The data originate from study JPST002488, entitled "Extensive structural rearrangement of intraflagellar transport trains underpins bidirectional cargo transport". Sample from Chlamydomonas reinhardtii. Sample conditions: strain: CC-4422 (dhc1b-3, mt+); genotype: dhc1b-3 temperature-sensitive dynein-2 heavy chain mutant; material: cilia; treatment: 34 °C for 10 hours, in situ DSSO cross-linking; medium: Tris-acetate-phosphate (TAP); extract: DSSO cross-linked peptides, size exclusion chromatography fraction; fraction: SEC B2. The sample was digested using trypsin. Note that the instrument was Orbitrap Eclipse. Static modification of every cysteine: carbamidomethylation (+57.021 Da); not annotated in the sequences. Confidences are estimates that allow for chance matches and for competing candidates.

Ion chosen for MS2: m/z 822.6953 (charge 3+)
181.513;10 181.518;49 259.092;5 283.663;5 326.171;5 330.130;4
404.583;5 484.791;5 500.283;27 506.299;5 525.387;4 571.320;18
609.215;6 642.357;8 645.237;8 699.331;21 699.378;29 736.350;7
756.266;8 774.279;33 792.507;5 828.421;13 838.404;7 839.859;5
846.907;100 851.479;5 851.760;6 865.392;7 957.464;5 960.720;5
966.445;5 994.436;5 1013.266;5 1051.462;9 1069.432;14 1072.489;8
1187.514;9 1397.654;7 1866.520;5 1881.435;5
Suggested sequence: AEEGEEEPPTPLDDEEGAAPVER, 99%
Molecular formula: C102H156N26O45
Bonds covered: 12 of 22
From protein: PF6 protein (CHLRE_10g434400v5, Q9ATK5)
Location: 188-210
Species: Chlamydomonas reinhardtii
Observed mass: 2465.064 Da
Fragment assignments: 259.092 -> int EE; 326.171 -> int PLD; 330.130 -> b3+; 500.283 -> y4+; 506.299 -> int PPTPL; 571.320 -> y5+; 642.357 -> y6+; 645.237 -> b6+; 699.331 -> y13++; 699.378 -> y7+; 756.266 -> b7-H2O+; 774.279 -> b7+; 828.421 -> y8+; 846.907 -> y16++; 957.464 -> y9+; 1069.432 -> b10+; 1072.489 -> y10+; 1187.514 -> y11+; 1397.654 -> y13+